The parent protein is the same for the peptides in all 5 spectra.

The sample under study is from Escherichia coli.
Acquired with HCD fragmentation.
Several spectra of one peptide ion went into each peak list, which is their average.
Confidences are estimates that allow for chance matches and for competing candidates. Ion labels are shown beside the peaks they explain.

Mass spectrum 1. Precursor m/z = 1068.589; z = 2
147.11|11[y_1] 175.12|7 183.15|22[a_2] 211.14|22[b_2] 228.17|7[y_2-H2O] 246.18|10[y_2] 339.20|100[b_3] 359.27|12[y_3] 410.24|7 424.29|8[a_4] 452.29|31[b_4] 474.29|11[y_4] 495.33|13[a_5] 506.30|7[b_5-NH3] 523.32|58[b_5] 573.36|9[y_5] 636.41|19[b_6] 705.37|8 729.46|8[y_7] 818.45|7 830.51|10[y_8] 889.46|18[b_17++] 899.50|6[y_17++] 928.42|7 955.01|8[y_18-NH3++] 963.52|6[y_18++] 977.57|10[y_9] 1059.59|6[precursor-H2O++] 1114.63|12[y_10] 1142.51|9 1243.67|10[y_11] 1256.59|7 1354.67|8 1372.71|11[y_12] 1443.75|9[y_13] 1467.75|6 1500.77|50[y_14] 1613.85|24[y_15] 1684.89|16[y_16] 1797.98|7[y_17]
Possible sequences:
1. PLQLAIGAEEHFTGVVDLVK | 0.99

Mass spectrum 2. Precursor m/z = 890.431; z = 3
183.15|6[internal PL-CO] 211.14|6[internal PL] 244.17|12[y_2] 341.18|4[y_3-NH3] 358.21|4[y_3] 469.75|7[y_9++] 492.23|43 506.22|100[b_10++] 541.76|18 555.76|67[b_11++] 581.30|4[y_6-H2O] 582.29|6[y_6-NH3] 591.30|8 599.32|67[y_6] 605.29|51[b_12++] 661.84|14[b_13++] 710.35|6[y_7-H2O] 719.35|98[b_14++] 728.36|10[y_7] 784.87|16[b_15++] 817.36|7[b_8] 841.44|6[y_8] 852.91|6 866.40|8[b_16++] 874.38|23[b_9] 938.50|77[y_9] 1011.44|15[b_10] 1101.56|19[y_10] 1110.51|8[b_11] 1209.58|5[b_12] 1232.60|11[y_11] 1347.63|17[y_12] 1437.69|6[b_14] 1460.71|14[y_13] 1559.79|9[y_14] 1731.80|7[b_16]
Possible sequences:
1. Q[-17.0265]SGGRGQYGHVVIDMYPLEPGSNPK | 0.99

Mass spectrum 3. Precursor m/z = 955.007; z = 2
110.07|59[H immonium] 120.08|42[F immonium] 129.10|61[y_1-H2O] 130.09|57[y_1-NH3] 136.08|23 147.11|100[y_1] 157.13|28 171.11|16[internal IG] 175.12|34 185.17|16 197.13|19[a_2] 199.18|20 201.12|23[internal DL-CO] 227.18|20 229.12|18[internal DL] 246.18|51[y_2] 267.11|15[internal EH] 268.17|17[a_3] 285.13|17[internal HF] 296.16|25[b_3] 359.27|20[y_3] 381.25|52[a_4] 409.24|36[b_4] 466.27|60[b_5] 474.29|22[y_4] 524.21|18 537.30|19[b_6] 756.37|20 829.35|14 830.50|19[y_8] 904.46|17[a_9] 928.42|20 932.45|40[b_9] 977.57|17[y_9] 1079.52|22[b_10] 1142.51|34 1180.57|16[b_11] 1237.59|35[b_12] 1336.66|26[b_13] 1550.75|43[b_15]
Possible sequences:
1. Q[-17.0265]LAIGAEEHFTGVVDLVK | 0.99

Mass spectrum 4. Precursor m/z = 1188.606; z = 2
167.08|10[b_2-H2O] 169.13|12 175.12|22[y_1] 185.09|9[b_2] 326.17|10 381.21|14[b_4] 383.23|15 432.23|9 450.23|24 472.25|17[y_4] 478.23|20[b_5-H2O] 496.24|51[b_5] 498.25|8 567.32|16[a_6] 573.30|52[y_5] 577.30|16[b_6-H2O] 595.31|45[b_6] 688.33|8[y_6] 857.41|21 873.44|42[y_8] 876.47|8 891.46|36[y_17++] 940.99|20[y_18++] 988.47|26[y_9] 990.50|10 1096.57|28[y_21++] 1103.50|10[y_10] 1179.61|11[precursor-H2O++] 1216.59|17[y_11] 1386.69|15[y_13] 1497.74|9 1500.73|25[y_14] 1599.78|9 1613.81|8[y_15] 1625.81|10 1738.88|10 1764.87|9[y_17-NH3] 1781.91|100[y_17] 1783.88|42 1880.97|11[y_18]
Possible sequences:
1. PSPVDVPAINGILDDGKDTPAER | 0.99

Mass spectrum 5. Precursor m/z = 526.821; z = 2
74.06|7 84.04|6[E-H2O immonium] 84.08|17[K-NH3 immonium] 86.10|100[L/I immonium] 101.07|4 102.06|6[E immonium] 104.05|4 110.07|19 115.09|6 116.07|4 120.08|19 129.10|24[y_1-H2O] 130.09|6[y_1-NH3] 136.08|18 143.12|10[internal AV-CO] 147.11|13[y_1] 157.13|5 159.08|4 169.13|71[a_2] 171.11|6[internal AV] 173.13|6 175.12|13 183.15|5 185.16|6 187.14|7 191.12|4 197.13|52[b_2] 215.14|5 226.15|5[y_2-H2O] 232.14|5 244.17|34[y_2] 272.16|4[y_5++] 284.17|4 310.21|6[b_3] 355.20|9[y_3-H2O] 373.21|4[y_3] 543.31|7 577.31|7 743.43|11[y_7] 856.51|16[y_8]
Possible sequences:
1. PVISIAVEPK | 0.99

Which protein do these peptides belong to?
Elongation factor G (fusA, P0A6M8).

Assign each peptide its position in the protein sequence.
PLQLAIGAEEHFTGVVDLVK (168-187), QLAIGAEEHFTGVVDLVK (170-187), PSPVDVPAINGILDDGKDTPAER (287-309), PVISIAVEPK (414-423), QSGGRGQYGHVVIDMYPLEPGSNPK (508-532).

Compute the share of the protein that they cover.
Coverage 11% (78/704 residues).